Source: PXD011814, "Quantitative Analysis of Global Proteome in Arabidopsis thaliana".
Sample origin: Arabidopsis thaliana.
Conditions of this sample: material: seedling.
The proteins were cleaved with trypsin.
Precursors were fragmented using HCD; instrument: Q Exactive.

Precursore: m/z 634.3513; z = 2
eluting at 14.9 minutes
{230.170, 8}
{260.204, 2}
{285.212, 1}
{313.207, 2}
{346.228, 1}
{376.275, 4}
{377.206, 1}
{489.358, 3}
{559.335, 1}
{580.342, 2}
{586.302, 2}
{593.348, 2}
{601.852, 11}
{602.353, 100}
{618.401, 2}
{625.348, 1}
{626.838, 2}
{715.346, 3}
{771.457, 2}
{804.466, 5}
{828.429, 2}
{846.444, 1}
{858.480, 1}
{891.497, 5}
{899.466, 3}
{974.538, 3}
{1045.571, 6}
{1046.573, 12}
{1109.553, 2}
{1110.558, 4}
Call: [TMT6plex]-M[Oxidation]SGEELK[TMT6plex]
Confidence in the match: 0.90
Other possibilities: none close
Modified residues: a TMT 6/10/11-plex tag on the N-terminus, oxidation on M1 and a TMT 6/10/11-plex tag on K7; Chemical formula: C48[13C]8H96N10[15N]2O18S; Share of listed intensity explained: 70%; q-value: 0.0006; Measured neutral mass: 1266.688 Da
Annotation:
{230.170, 8} "tag ion"
{260.204, 2} "?"
{285.212, 1} "?"
{313.207, 2} "?"
{346.228, 1} "?"
{376.275, 4} "y1"
{377.206, 1} "b1"
{489.358, 3} "y2"
{559.335, 1} "?"
{580.342, 2} "?"
{586.302, 2} "b4-64"
{593.348, 2} "?"
{601.852, 11} "?"
{602.353, 100} "parent-64^2+"
{618.401, 2} "y3"
{625.348, 1} "parent-18^2+"
{626.838, 2} "?"
{715.346, 3} "b5-64"
{771.457, 2} "?"
{804.466, 5} "y5"
{828.429, 2} "b6-64"
{846.444, 1} "?"
{858.480, 1} "?"
{891.497, 5} "y6"
{899.466, 3} "?"
{974.538, 3} "?"
{1045.571, 6} "?"
{1046.573, 12} "?"
{1109.553, 2} "?"
{1110.558, 4} "?"